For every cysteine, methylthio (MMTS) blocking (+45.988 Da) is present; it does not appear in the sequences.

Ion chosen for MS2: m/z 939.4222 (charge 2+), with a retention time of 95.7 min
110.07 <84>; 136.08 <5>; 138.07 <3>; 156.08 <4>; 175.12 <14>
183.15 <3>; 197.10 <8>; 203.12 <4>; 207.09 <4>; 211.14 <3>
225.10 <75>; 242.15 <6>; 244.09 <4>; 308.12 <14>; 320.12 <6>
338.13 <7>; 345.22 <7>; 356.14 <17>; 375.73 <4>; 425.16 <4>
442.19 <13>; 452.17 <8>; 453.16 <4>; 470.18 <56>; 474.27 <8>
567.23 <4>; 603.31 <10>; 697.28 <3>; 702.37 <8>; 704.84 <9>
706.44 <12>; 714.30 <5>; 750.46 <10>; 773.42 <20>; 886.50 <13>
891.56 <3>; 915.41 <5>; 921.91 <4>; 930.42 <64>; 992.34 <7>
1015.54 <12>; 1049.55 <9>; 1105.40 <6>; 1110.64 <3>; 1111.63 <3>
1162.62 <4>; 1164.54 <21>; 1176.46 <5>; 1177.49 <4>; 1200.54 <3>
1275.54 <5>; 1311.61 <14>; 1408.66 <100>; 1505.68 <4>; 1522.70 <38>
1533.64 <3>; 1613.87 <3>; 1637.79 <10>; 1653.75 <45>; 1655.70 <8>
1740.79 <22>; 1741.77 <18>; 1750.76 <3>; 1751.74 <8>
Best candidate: HSMNPFCEIAVEEAVR - almost certain
Modified residues: only the fixed ones; Theoretical neutral mass: 1876.8270 Da; Intensity explained: 80%; Cleavages seen: 14 of 15; From protein: Electron transfer flavoprotein subunit beta (Etfb, Q68FU3); Precursor neutral mass: 1876.830 Da; Order taken from the database: A14-V15
Labelled peaks: 175.12 is y1 +R | 345.22 is y3 +AV | 474.27 is y4 +E | 603.31 is y5 +E | 702.37 is y6 +V | 773.42 is y7 +A | 886.50 is y8 +I | 1015.54 is y9 +E | 1164.54 is y10 +C | 1311.61 is y11 +F | 1408.66 is y12 +P | 704.84 is y12(2+) | 1522.70 is y13 +N | 1653.75 is y14 +M | 1740.79 is y15 +S | 225.10 is b2 +HS | 356.14 is b3 +M | 470.18 is b4 +N | 567.23 is b5 +P | 714.30 is b6 +F | 992.34 is b8 +CE | 1176.46 is b10 +IA | 1275.54 is b11 +V | 1505.68 is y13-NH3 | 207.09 is b2-H2O | 338.13 is b3-H2O | 452.17 is b4-H2O | 453.16 is b4-NH3 | 697.28 is b6-NH3 | 197.10 is a2 | 442.19 is a4 | 930.42 is p-H2O(2+) | 110.07 is immonium H

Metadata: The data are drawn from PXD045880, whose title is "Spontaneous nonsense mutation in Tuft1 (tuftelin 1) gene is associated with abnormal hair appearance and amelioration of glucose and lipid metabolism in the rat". Sample from Rattus norvegicus. Conditions of this sample: strain: BXH6 recombinant inbred; material: liver; genotype: wild type. The protease used was trypsin. Instrument and fragmentation method: Orbitrap Exploris 480, HCD.